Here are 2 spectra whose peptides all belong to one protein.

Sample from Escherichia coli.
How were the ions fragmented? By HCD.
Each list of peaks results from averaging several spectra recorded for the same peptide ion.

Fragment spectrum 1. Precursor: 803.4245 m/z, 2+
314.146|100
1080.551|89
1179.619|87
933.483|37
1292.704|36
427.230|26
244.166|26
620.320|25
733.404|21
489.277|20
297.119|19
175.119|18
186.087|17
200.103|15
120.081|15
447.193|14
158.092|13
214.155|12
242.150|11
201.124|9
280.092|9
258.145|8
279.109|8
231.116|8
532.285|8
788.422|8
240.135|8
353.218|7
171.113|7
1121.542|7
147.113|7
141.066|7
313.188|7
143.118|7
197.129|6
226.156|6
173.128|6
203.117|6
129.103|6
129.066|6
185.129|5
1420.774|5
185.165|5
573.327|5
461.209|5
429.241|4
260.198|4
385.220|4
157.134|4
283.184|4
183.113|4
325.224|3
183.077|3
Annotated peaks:
| m/z | ion |
|---|---|
| 175.119 | y1+ |
| 489.277 | y4+ |
| 620.320 | y5+ |
| 733.404 | y6+ |
| 933.483 | y8+ |
| 1080.551 | y9+ |
| 1179.619 | y10+ |
| 1292.704 | y11+ |
| 1420.774 | y12+ |
| 186.087 | b2+ |
| 314.146 | b3+ |
| 427.230 | b4+ |
| 385.220 | y3-NH3+ |
| 297.119 | b3-NH3+ |
| 158.092 | a2+ |
| 157.134 | internal-AL-CO |
| 185.129 | internal-AL |
| 200.103 | internal-AQ |
| 214.155 | internal-QI-CO |
| 242.150 | internal-QI |
| 313.188 | internal-AQI |
| 120.081 | imm F |
Call: NAQIVFEALMSNLR (prob. 99%)

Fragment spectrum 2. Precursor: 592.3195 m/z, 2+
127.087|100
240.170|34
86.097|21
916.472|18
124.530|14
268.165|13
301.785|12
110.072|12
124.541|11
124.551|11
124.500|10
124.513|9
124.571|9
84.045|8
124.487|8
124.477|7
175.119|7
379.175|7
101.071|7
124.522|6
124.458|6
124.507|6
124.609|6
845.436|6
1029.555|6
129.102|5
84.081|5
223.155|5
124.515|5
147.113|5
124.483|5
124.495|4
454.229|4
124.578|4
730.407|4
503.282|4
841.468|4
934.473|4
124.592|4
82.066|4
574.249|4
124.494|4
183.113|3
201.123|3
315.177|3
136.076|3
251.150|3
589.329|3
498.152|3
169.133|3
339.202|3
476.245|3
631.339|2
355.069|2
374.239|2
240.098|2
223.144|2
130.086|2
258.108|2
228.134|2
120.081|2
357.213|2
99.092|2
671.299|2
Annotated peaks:
| m/z | ion |
|---|---|
| 147.113 | y1+ |
| 374.239 | y3+ |
| 503.282 | y4+ |
| 631.339 | y5+ |
| 730.407 | y6+ |
| 845.436 | y7+ |
| 916.472 | y8+ |
| 1029.555 | y9+ |
| 268.165 | b2+ |
| 339.202 | b3+ |
| 454.229 | b4+ |
| 129.102 | y1-H2O+ |
| 130.086 | y1-NH3+ |
| 357.213 | y3-NH3+ |
| 127.087 | a1+ |
| 240.170 | a2+ |
| 228.134 | internal-VQ |
| 240.098 | internal-QE-H2O |
| 258.108 | internal-QE |
| 84.045 | imm E-H2O |
| 84.081 | imm K-NH3 |
| 86.097 | imm L/I |
| 101.071 | imm Q |
Call: [Carbamidomethyl]-PLADVQEQVK (prob. 99%)

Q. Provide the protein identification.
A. Periplasmic chaperone PpiD (ppiD, P0ADY1).

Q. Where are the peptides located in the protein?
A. PLADVQEQVK (478-487), NAQIVFEALMSNLR (596-609).

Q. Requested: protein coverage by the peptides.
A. They cover 24 of 623 residues (4%).